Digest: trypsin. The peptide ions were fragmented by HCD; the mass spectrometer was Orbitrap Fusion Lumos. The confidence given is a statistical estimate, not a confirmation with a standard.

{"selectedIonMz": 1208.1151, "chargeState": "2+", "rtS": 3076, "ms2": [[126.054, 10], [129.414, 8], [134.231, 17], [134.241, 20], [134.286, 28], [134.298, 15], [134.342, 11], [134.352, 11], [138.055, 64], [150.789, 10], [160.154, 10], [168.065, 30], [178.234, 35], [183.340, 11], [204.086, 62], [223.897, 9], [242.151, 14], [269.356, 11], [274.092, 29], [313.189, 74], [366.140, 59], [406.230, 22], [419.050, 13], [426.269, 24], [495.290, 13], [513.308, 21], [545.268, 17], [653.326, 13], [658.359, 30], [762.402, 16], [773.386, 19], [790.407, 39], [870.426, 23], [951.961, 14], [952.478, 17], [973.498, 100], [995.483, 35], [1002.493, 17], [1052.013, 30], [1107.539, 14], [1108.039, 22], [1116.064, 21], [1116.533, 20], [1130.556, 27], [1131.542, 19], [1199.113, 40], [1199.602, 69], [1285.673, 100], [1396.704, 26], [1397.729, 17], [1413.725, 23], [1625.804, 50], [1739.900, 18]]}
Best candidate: AIQISYNPDQPSKPNNIESATK
How sure: 99%
Lower-ranked matches: none found
PTMs: none | Theoretical neutral mass: 2414.2078 Da | Matched intensity: 61% | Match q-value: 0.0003 | Measured neutral mass: 2414.216 Da
Peak identities: 242.151: int. IQ; 313.189: b3; 406.230: y4; 426.269: b4; 495.290: b5-H2O; 513.308: b5; 653.326: int. PDQPSK; 658.359: b6-H2O; 762.402: y7; 773.386: b7-NH3; 790.407: b7; 870.426: y16^2; 951.961: y17^2; 973.498: y9; 995.483: y18^2; 1002.493: b9; 1052.013: y19^2; 1107.539: y20-NH3^2; 1108.039: y20-NH3^2 iso1; 1116.064: y20^2; 1130.556: b10; 1199.113: precursor-H2O^2; 1199.602: precursor-NH3^2; 1285.673: y12; 1396.704: y13-NH3; 1413.725: y13; 1625.804: y15